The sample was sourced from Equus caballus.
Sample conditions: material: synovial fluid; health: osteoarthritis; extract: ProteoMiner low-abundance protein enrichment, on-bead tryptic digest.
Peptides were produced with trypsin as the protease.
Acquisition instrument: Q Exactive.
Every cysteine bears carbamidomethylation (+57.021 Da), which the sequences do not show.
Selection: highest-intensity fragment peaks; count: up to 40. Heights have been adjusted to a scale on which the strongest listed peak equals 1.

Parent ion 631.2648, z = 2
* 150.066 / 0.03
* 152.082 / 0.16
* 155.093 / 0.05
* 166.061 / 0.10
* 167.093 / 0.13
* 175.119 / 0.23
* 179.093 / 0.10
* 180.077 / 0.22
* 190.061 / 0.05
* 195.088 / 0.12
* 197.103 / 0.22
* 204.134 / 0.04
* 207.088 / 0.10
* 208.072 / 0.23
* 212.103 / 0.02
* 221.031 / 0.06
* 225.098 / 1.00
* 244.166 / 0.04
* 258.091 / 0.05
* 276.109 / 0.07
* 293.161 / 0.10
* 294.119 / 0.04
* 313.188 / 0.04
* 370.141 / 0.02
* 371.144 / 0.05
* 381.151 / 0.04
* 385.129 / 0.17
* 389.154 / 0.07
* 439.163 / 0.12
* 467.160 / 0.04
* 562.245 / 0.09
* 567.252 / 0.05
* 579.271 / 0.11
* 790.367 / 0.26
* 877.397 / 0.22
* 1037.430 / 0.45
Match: SHCSPNPCFR, 99%
Mass error: +1.8 ppm
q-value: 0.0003
Neutral mass: 1260.515 Da
Residues whose order the peaks leave open: S1-H2, P5-N6, P7-F9
Interpreted peaks: y1 (175.119) | y4 (579.271) | y6 (790.367) | y7 (877.397) | y8 (1037.430) | b2 (225.098) | b3 (385.129) | y4-NH3 (562.245) | b2-H2O (207.088) | a2 (197.103) | PN internal (212.103) | PC internal (258.091)